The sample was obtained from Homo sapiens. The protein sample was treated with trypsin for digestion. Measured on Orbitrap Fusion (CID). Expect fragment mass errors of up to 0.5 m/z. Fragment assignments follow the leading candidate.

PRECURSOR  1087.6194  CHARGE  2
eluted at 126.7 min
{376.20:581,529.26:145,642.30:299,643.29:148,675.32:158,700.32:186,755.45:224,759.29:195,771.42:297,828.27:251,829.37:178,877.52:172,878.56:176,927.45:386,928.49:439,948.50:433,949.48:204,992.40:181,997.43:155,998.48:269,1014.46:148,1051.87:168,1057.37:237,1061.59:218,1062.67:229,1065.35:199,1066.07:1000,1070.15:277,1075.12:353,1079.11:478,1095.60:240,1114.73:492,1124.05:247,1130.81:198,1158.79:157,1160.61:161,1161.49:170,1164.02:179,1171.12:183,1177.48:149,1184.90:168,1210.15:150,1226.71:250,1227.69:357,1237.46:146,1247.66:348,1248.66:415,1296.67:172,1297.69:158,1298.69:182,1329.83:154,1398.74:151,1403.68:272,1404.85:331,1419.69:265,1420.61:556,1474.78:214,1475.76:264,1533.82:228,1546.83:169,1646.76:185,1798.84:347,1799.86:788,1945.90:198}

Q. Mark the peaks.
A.
- 376.20: y1
- 948.50: y7
- 927.45: b8
- 1247.66: y10
- 1798.84: b17
- 771.42: b6
- 1403.68: y12
- 828.27: b7
- 1226.71: b11
- 1095.60: b10-H2O
- 1061.59: y8
- 1474.78: y13
- 949.48: y7 13C
- 759.29: y5-NH3
- 700.32: b5
- 1646.76: y15
- 877.52: y6
- 1160.61: y9
- 675.32: y4
- 997.43: b9-NH3
- 1398.74: b13
- 1014.46: b9

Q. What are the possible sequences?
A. (tmt)-PNSTAAGVSVIATTALDK(tmt) (prob. 0.99)

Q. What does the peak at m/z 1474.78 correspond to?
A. m/z: 1474.78 | Ion: y13 | Description: the last 13 residues (AGVSVIATTALDK), charge 1+

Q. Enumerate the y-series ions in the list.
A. y1, y4, y6, y7, y8, y9, y10, y12, y13 and y15.

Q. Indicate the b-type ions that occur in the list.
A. b5, b6, b7, b8, b9, b11, b13 and b17.

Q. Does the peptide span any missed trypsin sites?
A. None.